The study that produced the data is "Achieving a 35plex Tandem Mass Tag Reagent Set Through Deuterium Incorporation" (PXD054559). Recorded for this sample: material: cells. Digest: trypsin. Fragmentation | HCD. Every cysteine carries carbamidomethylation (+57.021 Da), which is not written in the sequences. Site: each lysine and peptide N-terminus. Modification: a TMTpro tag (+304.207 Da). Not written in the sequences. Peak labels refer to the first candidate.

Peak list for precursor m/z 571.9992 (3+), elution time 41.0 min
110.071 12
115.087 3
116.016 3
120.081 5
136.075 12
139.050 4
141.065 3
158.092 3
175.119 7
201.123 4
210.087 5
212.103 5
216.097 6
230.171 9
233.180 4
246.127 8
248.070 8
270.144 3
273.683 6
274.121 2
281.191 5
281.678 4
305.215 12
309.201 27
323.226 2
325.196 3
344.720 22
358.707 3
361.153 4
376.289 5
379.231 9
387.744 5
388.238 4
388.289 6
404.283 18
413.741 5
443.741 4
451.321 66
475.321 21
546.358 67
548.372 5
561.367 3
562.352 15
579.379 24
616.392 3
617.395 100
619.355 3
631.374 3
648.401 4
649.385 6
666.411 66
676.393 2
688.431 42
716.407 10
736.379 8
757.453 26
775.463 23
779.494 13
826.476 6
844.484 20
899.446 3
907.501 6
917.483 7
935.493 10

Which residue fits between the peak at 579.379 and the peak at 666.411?
A gap of 87.032 fits serine (S), residue mass 87.032.

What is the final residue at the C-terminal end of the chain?
Lysine (K)

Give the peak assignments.
y1 (451.321), y2 (579.379), y3 (666.411), y4 (779.494), b1 (404.283), b2 (475.321), b3 (546.358), b4 (617.395), b5 (688.431), b6 (775.463), b7 (935.493), y2-H2O (561.367), y2-NH3 (562.352), y2-NH3++ (281.678), y3-H2O (648.401), y3-NH3 (649.385), y3-NH3++ (325.196), b6-H2O (757.453), b7-H2O (917.483), a1 (376.289), a7 (907.501), internal-LS (201.123), internal-SQ (216.097), internal-CL-CO (246.127), internal-SC (248.070), internal-CL (274.121), internal-SCL (361.153), tag ion (305.215)

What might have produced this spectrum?
* VAAAASCLSQK - 99%

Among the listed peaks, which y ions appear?
y1, y2, y3 and y4.

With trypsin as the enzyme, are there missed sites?
Zero missed sites.

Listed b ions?
b1, b2, b3, b4, b5, b6 and b7.

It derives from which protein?
G2/mitotic-specific cyclin-B2 (CCNB2, O95067), residues 308 to 318.